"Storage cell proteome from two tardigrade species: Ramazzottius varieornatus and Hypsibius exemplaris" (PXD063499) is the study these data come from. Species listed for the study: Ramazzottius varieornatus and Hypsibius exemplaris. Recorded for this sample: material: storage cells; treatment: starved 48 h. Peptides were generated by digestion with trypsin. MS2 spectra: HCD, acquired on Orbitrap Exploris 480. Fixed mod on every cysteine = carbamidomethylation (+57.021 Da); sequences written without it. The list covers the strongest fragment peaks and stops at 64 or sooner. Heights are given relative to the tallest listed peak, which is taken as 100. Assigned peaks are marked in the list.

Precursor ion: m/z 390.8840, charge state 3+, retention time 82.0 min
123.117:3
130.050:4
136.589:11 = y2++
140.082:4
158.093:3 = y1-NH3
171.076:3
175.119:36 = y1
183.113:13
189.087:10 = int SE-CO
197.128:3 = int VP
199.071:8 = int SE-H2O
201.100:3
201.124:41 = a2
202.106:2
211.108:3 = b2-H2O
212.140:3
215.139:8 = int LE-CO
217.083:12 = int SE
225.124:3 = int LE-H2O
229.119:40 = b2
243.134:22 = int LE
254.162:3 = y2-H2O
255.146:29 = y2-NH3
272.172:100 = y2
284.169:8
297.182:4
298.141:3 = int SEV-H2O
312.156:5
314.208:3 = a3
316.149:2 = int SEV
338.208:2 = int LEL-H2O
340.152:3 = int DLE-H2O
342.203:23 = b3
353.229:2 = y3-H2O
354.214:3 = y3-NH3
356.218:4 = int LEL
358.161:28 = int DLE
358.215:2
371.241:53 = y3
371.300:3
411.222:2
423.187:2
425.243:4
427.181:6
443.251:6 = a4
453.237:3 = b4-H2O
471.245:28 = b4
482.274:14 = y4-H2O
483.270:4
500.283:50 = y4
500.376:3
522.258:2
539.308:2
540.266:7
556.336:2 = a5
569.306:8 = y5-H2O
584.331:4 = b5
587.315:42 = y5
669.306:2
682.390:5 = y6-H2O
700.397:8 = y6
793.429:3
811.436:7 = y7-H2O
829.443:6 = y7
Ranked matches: {"IDLELSEVPR": "99%"}
Theoretical neutral mass: 1169.6292 Da | Precursor mass error: +0.8 ppm | Share of listed intensity explained: 87% | Bond coverage: 8 of 9 | Source protein: Vitellogenin domain-containing protein (RvY_01091-1, A0A1D1UL60) | Taxon: Ramazzottius varieornatus